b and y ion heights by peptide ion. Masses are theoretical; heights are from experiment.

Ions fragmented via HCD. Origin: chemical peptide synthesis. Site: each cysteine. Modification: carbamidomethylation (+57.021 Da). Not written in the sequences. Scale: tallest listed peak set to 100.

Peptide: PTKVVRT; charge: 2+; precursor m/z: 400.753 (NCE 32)
120.07=2 y1
199.11=14 b2
276.17=5 y2
301.70=6 y5 2+
327.20=3 b3
341.22=2 b6 2+
352.23=9 y6 2+
375.24=23 y3
426.27=3 b4
474.30=67 y4
602.40=96 y5
703.45=100 y6

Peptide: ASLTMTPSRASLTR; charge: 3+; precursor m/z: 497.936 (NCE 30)
159.08=7 b2
175.12=4 y1
373.21=2 b4
444.26=13 y8 2+
494.78=21 y9 2+
560.30=49 y10 2+
610.82=100 y11 2+
659.35=2 b13 2+
667.37=38 y12 2+
710.88=12 y13 2+

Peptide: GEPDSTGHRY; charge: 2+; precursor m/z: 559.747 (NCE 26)
182.08=16 y1
187.07=7 b2
284.12=1 b3
338.18=1 y2
360.67=2 y6 2+
466.71=100 y8 2+
469.21=1 b9 2+
475.24=2 y3
532.26=6 y4
633.31=4 y5
720.34=8 y6
835.37=5 y7
932.42=15 y8

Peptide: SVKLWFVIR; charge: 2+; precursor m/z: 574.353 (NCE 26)
175.12=8 y1
187.11=11 b2
288.20=2 y2
315.20=10 b3
387.27=6 y3
428.29=34 b4
481.30=100 y7 2+
530.84=2 y8 2+
534.34=27 y4
614.37=7 b5
720.42=89 y5
761.43=2 b6
833.50=78 y6
860.50=2 b7
961.60=27 y7
973.59=2 b8

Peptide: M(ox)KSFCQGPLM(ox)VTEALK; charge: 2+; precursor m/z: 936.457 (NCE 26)
147.11=29 y1
260.20=29 y2
276.14=100 b2
331.23=43 y3
363.17=29 b3
460.28=29 y4
510.24=29 b4
561.32=43 y5
670.27=43 b5
681.84=29 y12 2+
771.34=29 b13 2+
798.33=43 b6
806.86=29 b14 2+
855.35=29 b7
863.40=43 b15 2+
1017.56=71 y9
1074.59=100 y10
1362.68=43 y12
1596.78=43 y14